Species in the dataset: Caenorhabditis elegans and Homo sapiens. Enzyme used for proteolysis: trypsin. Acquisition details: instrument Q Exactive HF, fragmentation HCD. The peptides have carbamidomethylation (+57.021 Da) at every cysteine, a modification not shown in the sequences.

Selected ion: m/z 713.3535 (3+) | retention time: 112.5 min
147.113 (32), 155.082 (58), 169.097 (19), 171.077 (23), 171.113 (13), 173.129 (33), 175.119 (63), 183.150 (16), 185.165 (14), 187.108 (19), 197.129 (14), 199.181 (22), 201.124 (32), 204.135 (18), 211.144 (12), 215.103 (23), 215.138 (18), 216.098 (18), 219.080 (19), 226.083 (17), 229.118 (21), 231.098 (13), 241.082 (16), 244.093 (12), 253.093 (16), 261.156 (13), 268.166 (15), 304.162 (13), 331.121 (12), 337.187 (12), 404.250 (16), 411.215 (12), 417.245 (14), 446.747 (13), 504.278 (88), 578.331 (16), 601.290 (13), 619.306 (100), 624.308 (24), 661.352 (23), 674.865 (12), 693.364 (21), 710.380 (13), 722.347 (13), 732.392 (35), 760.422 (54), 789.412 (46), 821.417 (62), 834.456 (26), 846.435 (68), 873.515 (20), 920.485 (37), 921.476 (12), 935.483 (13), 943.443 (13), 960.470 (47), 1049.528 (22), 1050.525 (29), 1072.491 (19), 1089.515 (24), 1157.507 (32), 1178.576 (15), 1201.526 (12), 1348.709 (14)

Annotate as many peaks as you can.
internal GL	171.113
internal SL-CO	173.129
y1	175.119
a2	187.108
internal SL	201.124
b2	215.103
internal DQ-CO	216.098
internal DI	229.118
internal DQ	244.093
internal HD	253.093
y2	304.162
b7^2+	411.215
y3	417.245
y4	504.278
b5	578.331
y5-H2O	601.290
y5	619.306
b6	693.364
y6	732.392
y7	789.412
b7	821.417
y8	846.435
b8	920.485
y9-NH3	943.443
y9	960.470
b9	1049.528
b9 M+1	1050.525
y10-NH3	1072.491
y10	1089.515
b10	1178.576
y11-NH3	1201.526

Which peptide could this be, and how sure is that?
VDILHDQVEENGGLDSLER [99%]

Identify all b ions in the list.
b2, b5, b6, b7, b8, b9 and b10.

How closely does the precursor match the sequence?
Taking 713.3502 as the calculated m/z, the error equals +4.6 ppm.

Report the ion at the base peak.
Ion y5 is the peak at m/z 619.306: the last 5 residues (DSLER), charge 1+.